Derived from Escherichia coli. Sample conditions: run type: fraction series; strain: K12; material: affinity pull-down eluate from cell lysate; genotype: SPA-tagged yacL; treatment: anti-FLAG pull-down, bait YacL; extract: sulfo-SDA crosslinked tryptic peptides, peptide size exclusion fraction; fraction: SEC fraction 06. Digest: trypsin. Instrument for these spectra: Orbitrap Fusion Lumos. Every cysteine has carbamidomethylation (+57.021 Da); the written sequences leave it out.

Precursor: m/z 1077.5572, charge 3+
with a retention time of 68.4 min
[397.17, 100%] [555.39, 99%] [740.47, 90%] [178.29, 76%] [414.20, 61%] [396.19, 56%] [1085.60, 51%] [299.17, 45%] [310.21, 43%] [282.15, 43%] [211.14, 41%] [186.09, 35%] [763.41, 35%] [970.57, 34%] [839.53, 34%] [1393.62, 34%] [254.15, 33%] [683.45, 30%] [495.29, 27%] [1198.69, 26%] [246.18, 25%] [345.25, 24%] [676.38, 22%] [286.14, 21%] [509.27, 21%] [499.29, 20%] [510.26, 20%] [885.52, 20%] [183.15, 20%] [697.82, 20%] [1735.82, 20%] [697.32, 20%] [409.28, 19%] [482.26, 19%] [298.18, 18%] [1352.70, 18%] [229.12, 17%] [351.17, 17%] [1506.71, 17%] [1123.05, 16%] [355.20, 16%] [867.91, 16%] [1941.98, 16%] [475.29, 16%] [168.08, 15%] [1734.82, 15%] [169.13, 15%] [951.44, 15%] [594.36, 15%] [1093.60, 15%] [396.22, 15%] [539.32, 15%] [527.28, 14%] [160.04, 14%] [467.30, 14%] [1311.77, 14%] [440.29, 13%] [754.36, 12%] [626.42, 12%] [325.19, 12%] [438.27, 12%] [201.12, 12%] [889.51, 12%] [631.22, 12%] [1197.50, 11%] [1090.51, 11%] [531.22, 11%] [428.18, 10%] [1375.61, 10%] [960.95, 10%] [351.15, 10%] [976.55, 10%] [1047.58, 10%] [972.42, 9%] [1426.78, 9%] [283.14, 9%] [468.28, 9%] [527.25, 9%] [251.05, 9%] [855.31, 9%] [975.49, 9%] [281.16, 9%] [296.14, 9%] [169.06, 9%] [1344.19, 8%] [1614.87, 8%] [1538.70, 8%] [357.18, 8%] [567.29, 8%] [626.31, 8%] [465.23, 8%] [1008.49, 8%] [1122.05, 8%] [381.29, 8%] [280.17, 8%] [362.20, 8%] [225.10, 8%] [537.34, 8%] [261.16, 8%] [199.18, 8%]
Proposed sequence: QGIDLPVTGIAHSPDDTSDLIDMVGGAPLVVK
Match probability: 0.99
Close rivals: n/a
PTMs: none
Chemical formula: C141H232N36O48S
Calculated monoisotopic mass: 3229.6540 Da
Explained intensity: 62%
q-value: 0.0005
Organism: Escherichia coli
Peak assignments: 168.08 is b2-H2O; 169.06 is b2-NH3; 183.15 is int(LP-CO); 186.09 is b2; 201.12 is int(VT); 211.14 is int(LP); 225.10 is int(HS); 229.12 is int(ID); 246.18 is y2; 280.17 is int(PVT-H2O); 281.16 is b3-H2O; 282.15 is b3-NH3; 283.14 is int(GGAP); 286.14 is int(GID); 296.14 is int(AHS); 298.18 is int(PVT); 299.17 is b3; 310.21 is int(LPV); 345.25 is y3; 355.20 is int(PVTG); 396.19 is b4-H2O; 397.17 is b4-NH3; 409.28 is int(PLVV); 414.20 is b4; 468.28 is int(PVTGI); 499.29 is a5; 509.27 is b5-H2O; 510.26 is b5-NH3; 527.28 is b5; 539.32 is int(PVTGIA); 555.39 is y5; 626.42 is y6; 631.22 is int(PDDTSD); 683.45 is y7; 740.47 is y8; 839.53 is y9; 951.44 is b19-H2O 2+; 970.57 is y10; 976.55 is b10-H2O; 1008.49 is b20-NH3 2+; 1047.58 is b11-H2O; 1085.60 is y11; 1122.05 is b22-H2O 2+; 1198.69 is y12; 1311.77 is y13; 1344.19 is y27-NH3 2+; 1352.70 is y27 2+; 1614.87 is y16; 1941.98 is y19